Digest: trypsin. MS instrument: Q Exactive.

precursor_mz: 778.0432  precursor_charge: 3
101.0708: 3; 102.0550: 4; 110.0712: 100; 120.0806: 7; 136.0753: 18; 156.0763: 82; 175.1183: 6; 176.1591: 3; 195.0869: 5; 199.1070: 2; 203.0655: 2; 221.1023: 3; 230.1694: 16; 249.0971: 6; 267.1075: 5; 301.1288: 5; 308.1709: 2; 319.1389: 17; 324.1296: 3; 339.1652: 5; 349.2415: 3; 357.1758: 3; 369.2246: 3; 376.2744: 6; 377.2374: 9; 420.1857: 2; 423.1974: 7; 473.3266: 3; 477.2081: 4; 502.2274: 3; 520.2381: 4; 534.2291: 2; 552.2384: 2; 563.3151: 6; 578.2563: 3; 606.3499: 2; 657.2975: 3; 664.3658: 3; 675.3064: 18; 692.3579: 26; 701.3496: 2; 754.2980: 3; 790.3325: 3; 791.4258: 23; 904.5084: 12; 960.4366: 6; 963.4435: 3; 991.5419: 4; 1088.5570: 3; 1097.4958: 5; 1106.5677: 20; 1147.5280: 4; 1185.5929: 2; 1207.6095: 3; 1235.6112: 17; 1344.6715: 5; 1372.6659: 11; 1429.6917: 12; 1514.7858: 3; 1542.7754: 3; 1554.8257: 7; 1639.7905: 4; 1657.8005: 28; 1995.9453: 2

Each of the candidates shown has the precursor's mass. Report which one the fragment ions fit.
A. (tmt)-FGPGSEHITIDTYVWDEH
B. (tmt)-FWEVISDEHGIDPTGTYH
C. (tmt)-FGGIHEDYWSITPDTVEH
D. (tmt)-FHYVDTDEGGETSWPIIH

Option B. b and y ions that find a matching peak: 3 for A, 21 for B, 2 for C and 2 for D.

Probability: 0.99
Ion assignments:
102.0550  imm(E)
110.0712  imm(H)
120.0806  imm(F)
136.0753  imm(Y)
156.0763  y1
195.0869  HG internal
199.1070  PT internal
203.0655  SD internal
230.1694  tag ion
249.0971  EH-H2O internal
267.1075  EH internal
301.1288  y2-H2O
308.1709  HGI internal
319.1389  y2
324.1296  EHG internal
349.2415  a1
357.1758  PTGT internal
377.2374  b1
420.1857  y3
423.1974  HGID internal
477.2081  y4
520.2381  PTGTY internal
563.3151  b2
578.2563  y5
657.2975  y6-H2O
664.3658  a3
675.3064  y6
692.3579  b3
790.3325  y7
791.4258  b4
904.5084  b5
960.4366  y9
991.5419  b6
1088.5570  b7-H2O
1097.4958  y10
1106.5677  b7
1207.6095  a8
1235.6112  b8
1344.6715  a9
1372.6659  b9
1429.6917  b10
1514.7858  a11
1542.7754  b11
1639.7905  b12-H2O
1657.8005  b12
1995.9453  b16-H2O